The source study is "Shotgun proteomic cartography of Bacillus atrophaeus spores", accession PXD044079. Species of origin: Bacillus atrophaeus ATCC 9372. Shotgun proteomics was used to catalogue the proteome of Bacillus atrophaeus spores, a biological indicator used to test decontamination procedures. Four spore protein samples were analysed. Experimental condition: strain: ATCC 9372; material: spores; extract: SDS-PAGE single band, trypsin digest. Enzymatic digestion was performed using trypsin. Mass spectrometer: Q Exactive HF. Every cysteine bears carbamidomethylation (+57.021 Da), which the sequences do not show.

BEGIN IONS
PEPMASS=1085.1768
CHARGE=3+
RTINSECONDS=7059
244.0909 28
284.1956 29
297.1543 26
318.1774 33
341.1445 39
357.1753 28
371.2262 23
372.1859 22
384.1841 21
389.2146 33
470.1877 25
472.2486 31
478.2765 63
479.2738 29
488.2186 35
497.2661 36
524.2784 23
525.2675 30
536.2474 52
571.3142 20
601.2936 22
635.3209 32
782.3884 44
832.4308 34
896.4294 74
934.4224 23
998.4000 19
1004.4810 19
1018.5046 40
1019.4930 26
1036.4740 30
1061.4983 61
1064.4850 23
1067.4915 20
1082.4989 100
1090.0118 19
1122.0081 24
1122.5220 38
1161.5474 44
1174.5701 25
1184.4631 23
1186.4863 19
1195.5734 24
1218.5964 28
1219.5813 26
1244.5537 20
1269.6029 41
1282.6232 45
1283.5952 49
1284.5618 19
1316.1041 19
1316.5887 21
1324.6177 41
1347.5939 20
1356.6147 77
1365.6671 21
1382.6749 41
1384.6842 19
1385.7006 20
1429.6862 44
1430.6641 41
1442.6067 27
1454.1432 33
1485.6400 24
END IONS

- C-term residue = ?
  It is lysine (K).

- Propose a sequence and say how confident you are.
  GILSGNPQDEPMHYGEVFSLWNFVM(+15.99)AGNK
Match confidence: high
Other candidates: nothing close

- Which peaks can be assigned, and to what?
  y3 +GNK	318.18
y4 +A	389.21
y5 +M(+15.99)	536.25
y6 +V	635.32
y7 +F	782.39
y8 +N	896.43
y9 +W	1082.50
y10 +L	1195.57
y11 +S	1282.62
y12 +F	1429.69
y19++	1122.01
y23++	1356.61
y26++ +SGN	1485.64
b3 +GIL	284.20
b4 +S	371.23
y4-NH3	372.19
y5-CH4SO	472.25
y6-CH4SO	571.31
y8-CH4SO	832.43
y9-CH4SO	1018.50
y18-H2O++	1064.49
y23-CH4SO++	1324.62
y23-H2O++	1347.59
b6-H2O	524.28
b6-NH3	525.27
int(PQD)	341.14
int(PQDE)	470.19